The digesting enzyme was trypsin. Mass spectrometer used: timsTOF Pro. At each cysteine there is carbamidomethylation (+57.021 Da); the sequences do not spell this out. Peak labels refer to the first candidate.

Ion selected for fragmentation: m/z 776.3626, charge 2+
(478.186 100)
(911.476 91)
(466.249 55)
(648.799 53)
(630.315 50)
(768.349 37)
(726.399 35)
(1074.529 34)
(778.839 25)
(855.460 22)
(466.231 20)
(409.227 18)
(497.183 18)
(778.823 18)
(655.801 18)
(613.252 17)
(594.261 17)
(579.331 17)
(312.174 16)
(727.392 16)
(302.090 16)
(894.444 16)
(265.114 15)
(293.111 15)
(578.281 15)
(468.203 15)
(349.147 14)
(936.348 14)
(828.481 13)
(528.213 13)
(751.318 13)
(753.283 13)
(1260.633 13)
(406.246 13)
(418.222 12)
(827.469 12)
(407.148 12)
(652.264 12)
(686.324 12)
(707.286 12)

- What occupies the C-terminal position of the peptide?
  Arginine (R).

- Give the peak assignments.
  y2 +HR = 312.174, y3 +P = 409.227, y4 +G = 466.249, y5 +I = 579.331, y6 +F = 726.399, y8 +GQ = 911.476, y9 +Y = 1074.529, y11²⁺ +NA = 630.315, b2 +YE = 293.111, b3 +N = 407.148, b4 +A = 478.186, y8-NH3 = 894.444, y12-NH3²⁺ = 686.324, a2 = 265.114, int NAY = 349.147

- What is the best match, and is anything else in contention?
  YENAYGQFIGPHR - almost certain

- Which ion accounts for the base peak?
  m/z 478.186 is labelled b4, which refers to the first 4 residues (YENA), charge 1+.

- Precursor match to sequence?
  Calculation gives m/z 776.3706, hence an error of -10.3 ppm.

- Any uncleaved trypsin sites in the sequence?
  Count: 0.